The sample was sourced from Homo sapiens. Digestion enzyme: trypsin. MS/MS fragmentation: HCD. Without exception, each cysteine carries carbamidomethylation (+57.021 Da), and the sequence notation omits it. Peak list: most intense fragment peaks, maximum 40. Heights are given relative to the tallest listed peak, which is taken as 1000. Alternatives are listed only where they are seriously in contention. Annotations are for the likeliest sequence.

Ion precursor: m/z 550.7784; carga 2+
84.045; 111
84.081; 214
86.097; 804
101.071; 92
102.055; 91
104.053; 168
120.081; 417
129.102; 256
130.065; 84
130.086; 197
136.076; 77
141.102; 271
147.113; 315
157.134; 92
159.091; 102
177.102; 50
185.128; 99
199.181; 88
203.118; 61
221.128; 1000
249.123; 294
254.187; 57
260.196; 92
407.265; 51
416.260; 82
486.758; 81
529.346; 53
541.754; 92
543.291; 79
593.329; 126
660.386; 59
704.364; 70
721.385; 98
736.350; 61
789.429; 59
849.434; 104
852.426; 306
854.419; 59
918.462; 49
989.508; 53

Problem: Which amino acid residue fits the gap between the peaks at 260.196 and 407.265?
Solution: The observed gap, 147.069, agrees with the residue mass of phenylalanine (F), 147.068.

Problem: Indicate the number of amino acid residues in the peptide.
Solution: The peptide is 9 residues long.

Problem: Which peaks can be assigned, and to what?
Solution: 147.113 is y1 +K, 260.196 is y2 +L, 407.265 is y3 +F, 593.329 is y5 +GE, 721.385 is y6 +Q, 852.426 is y7 +M, 249.123 is b2 +TF, 129.102 is y1-H2O, 130.086 is y1-NH3, 704.364 is y6-NH3, 221.128 is a2, 84.045 is immonium E-H2O, 84.081 is immonium K-NH3, 86.097 is immonium L/I, 101.071 is immonium Q, 102.055 is immonium E, 104.053 is immonium M, 120.081 is immonium F

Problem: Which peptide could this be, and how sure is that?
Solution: TFMQGEFLK - 0.99

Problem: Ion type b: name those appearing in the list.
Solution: b2.

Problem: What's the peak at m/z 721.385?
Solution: The peak at m/z 721.385 comes from y6, that is, the last 6 residues (QGEFLK), charge 1+.